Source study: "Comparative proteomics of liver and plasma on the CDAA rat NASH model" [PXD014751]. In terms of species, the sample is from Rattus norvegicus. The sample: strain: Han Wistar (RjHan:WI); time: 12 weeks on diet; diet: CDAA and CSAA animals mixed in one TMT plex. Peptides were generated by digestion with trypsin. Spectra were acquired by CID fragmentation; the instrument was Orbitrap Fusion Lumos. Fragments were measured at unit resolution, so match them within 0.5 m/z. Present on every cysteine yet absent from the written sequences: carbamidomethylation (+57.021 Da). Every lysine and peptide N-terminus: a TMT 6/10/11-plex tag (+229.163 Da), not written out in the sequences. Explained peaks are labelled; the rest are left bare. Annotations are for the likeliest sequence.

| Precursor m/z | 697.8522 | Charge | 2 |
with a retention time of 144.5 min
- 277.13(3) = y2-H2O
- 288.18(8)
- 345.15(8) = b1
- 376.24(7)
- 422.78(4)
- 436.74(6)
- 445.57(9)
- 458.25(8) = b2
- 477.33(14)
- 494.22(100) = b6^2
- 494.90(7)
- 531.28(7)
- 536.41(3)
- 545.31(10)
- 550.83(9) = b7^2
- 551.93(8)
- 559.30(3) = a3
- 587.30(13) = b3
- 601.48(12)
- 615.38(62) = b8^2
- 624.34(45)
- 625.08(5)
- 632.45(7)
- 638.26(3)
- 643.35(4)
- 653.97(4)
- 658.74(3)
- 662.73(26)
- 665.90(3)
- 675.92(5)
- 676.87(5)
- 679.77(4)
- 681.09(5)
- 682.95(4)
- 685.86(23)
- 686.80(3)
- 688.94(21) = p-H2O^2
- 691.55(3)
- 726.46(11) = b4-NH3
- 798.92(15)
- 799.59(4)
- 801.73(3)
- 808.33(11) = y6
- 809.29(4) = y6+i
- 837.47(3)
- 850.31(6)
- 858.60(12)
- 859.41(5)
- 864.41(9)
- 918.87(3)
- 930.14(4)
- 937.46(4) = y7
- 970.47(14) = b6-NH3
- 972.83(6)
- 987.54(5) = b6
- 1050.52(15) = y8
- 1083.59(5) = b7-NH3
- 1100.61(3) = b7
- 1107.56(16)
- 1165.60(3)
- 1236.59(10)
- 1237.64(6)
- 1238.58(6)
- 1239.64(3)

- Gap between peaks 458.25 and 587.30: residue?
  Difference 129.05, in line with glutamate (E) (residue mass 129.04).

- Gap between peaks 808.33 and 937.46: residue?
  A difference of 129.13 is observed; it matches glutamate (E), residue mass 129.04.

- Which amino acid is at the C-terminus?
  F = phenylalanine.

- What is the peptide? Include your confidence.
  DIEREDIEF [high]

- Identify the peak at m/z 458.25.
  m/z 458.25 is identified as b2, representing the first 2 residues (DI), charge 1+.

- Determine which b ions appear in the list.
  b1, b2, b3, b6, b7 and b8.

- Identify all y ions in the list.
  y6, y7 and y8.

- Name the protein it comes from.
  T-complex protein 1 subunit delta (Cct4, Q7TPB1), residues 327 to 335.